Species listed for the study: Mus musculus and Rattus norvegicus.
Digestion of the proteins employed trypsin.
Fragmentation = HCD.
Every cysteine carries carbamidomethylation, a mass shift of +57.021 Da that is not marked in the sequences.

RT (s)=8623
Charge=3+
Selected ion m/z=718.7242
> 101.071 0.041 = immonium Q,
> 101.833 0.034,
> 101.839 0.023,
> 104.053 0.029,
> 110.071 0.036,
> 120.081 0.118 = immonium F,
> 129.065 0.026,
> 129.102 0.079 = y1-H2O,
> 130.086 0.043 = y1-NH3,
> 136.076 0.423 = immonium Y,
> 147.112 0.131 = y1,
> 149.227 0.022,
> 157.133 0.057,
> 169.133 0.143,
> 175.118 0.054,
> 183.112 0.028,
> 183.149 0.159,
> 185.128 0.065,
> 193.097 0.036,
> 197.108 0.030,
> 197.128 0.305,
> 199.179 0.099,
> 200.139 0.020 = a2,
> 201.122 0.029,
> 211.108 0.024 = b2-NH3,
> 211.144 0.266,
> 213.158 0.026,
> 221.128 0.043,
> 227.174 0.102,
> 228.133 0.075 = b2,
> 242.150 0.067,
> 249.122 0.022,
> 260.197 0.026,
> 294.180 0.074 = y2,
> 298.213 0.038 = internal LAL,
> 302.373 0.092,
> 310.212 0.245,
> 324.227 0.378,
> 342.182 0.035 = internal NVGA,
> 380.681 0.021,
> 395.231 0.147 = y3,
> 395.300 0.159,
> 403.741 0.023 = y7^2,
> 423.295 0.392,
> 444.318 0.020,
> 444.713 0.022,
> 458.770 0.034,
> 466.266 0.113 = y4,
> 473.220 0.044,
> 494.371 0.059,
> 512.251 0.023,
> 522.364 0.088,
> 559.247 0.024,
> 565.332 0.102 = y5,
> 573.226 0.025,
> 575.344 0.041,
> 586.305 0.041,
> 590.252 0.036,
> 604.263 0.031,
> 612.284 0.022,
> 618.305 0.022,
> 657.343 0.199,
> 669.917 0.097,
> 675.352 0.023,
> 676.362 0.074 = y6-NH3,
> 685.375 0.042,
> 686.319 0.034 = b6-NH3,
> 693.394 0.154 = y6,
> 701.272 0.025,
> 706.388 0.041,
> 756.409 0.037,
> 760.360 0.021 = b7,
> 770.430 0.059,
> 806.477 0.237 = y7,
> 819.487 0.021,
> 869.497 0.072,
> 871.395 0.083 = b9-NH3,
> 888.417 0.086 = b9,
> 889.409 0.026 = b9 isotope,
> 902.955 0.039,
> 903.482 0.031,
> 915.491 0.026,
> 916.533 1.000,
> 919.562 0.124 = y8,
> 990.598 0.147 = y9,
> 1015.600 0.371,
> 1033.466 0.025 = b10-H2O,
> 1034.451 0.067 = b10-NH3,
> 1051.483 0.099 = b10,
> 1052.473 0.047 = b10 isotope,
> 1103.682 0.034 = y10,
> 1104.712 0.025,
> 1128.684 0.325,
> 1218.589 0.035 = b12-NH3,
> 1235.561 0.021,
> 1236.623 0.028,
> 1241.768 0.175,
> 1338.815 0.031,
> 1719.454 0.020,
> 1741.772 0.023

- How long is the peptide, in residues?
  A total of 20 residues.

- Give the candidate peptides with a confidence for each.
  1. INFDNVGAGYLALLQVATFK, very strong
Probably co-isolated: VPIIVPIMMLAIK (2+, m/z 719.45): 197.128 is b2 | 260.197 is y2 | 310.212 is b3 | 423.295 is b4 | 444.318 is y4 | 522.364 is b5 | 706.388 is y6 | 819.487 is y7 | 916.533 is y8 | 1015.600 is y9 | 1128.684 is y10 | 1241.768 is y11 | 1338.815 is y12